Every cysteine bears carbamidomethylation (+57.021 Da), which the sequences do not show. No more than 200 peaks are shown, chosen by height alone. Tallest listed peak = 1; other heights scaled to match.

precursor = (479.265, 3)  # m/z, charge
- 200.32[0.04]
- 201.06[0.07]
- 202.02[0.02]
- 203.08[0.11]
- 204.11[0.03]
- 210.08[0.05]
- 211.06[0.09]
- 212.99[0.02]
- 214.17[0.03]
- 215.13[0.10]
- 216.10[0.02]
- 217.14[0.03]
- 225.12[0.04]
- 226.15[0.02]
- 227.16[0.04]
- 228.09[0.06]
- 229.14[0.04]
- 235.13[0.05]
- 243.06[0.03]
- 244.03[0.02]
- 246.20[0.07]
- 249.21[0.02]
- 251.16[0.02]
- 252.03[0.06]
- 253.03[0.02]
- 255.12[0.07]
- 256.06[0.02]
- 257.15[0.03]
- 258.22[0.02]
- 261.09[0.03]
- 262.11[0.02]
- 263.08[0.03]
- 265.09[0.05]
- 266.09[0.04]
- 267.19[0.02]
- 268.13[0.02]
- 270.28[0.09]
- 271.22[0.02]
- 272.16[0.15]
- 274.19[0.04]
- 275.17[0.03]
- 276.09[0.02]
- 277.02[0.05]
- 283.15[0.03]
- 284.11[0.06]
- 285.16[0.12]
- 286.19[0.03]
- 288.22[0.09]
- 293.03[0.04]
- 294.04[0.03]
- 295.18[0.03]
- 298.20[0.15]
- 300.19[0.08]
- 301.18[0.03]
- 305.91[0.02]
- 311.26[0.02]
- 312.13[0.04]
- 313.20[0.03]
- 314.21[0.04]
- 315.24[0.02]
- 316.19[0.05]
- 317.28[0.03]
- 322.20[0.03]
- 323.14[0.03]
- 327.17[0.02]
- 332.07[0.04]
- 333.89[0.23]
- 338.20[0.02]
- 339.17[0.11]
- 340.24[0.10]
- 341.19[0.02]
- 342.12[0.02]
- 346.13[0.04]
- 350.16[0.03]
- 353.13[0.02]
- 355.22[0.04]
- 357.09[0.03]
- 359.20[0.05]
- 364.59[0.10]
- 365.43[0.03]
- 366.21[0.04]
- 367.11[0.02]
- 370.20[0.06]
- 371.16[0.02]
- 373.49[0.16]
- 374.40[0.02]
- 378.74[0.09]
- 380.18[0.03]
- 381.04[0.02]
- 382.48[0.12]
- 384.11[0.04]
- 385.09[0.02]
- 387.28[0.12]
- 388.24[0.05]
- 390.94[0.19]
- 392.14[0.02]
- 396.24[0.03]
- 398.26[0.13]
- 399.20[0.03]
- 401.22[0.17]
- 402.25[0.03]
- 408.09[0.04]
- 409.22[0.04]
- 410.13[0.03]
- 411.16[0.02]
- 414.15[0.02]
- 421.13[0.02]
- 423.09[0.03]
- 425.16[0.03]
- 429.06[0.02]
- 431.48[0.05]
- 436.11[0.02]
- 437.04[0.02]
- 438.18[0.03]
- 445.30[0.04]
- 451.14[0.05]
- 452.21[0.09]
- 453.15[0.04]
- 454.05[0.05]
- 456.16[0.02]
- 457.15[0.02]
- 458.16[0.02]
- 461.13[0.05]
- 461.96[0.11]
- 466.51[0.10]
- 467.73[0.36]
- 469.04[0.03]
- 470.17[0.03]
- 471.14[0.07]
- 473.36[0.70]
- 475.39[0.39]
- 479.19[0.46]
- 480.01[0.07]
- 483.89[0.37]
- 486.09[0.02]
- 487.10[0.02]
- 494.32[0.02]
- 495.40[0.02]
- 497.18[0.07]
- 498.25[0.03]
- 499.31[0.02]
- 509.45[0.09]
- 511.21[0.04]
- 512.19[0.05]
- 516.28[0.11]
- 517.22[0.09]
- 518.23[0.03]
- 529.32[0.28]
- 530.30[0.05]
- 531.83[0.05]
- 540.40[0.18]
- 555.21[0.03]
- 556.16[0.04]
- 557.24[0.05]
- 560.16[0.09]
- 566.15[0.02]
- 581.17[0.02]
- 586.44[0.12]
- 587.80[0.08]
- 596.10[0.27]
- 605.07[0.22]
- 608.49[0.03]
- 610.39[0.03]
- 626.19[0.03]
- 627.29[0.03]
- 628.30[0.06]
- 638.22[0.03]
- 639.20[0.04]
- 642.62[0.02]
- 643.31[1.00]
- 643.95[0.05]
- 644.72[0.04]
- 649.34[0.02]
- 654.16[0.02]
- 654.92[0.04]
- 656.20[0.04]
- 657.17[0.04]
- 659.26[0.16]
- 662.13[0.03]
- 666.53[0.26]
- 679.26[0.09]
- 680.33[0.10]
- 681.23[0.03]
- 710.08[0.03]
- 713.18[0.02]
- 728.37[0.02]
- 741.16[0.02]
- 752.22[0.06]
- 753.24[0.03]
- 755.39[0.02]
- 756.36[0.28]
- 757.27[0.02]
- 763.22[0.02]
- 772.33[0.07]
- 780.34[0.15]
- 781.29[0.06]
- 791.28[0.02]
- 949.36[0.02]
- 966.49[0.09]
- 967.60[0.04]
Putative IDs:
- QVEIWNHQLIR: near certain
PTMs: none | Monoisotopic mass: 1434.7732 Da | Bonds covered: 8 of 10 | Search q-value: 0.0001 | Protein: Nitric oxide synthase oxygenase (nos, O34453) | Protein positions: 122-132 | Species: Bacillus subtilis | Measured neutral mass: 1434.773 Da | Order taken from the database: Q1-V2, I10-R11
Labelled peaks: 211.06 [b2-NH3+], 228.09 [b2+], 288.22 [y2+], 333.89 [y5++], 339.17 [b3-H2O+], 357.09 [b3+], 390.94 [y6++], 401.22 [y3+], 402.25 [y3+ M+1], 452.21 [b4-H2O+], 473.36 [precursor-H2O+++], 483.89 [y7++], 509.45 [b8-H2O++], 529.32 [y4+], 530.30 [y4+ M+1], 540.40 [y8++], 605.07 [y9++], 666.53 [y5+], 780.34 [y6+], 781.29 [y6+ M+1], 966.49 [y7+], 967.60 [y7+ M+1]

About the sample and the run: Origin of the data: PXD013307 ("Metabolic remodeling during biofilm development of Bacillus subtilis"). This one is from Bacillus subtilis subsp. subtilis NCIB 3610 = ATCC 6051 = DSM 10. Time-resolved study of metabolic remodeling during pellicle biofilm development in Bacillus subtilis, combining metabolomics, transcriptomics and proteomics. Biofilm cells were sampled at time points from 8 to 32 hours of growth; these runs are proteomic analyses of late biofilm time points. Sample conditions: strain: NCIB 3610; material: pellicle biofilm cells; time: 32 h. The enzyme used for digestion was trypsin. The method of fragmentation was HCD. Fragment m/z values are accurate only to about 0.5.